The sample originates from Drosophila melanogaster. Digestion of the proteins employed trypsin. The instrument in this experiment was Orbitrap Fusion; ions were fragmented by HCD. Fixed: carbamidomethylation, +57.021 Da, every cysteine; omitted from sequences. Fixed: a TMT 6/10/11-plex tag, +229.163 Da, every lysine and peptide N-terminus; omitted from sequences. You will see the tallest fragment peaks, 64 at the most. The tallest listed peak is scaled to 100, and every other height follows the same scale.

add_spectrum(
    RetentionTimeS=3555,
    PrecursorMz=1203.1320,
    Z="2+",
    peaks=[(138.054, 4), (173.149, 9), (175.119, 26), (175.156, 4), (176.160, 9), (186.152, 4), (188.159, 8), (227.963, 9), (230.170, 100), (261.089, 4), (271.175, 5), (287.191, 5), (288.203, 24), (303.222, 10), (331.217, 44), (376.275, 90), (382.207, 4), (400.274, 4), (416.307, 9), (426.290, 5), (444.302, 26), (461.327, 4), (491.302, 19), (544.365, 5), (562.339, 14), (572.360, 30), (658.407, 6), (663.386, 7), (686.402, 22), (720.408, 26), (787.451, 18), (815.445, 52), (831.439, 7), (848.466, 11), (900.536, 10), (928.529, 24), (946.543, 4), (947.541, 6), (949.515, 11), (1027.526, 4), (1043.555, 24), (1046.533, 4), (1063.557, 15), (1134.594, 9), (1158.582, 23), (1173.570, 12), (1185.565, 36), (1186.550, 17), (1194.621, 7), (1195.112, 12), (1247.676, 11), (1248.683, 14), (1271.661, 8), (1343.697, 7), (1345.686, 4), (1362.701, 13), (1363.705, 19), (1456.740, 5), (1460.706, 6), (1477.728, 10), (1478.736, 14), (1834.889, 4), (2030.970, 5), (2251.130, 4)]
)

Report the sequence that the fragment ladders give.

Given a precursor m/z of 1203.1320 and a charge of 2+, the neutral mass equals 2404.249 Da.

y ladder as read from the C-terminus, with water plus a proton (19.018) as the base:
y1 376.275: +357.257 = K(+229.16)
y2 491.302: +115.027 = D
y3 562.339: +71.037 = A
y4 663.386: +101.047 = T
y5 720.408: +57.022 = G
y6 848.466: +128.058 = Q
y7 949.515: +101.049 = T
y8 1063.557: +114.042 = N
y9 1134.594: +71.037 = A
y10 1247.676: +113.082 = L/I
y11 1362.701: +115.025 = D
y12 1477.728: +115.027 = D
MH+ exceeds the last y ion by 927.53, corresponding to a stretch that the mass alone does not identify

The b-ion series, read from the N-terminus, with a start of 1.007 (one proton):
b1 331.217: +330.210 = T with the terminal +229.16
b2 444.302: +113.085 = L/I
b3 572.360: +128.058 = Q
b4 686.402: +114.042 = N
b5 815.445: +129.043 = E
b6 928.529: +113.084 = L/I
b7 1043.555: +115.026 = D
b8 1158.582: +115.027 = D
b9 1271.661: +113.079 = L/I
b11 1456.740: +185.079 = a gap that may be A + N, or G + Q (this step gives no order)

Peptide: TLQNELDDLANTQGTADK | calculated mass: 2404.249 Da. The ladders do not distinguish L from I.

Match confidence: firm
Annotated peaks:
230.170: whole tag
303.222: a1
331.217: b1
376.275: y1
416.307: a2
426.290: b2-H2O
444.302: b2
491.302: y2
544.365: a3
562.339: y3
572.360: b3
658.407: a4
663.386: y4
686.402: b4
720.408: y5
787.451: a5
815.445: b5
831.439: y6-NH3
848.466: y6
900.536: a6
928.529: b6
949.515: y7
1043.555: b7
1046.533: y8-NH3
1063.557: y8
1134.594: y9
1158.582: b8
1194.621: precursor-NH3^2
1195.112: precursor-NH3^2 13C
1247.676: y10
1248.683: y10 13C
1271.661: b9
1345.686: y11-NH3
1362.701: y11
1363.705: y11 13C
1456.740: b11
1460.706: y12-NH3
1477.728: y12
1478.736: y12 13C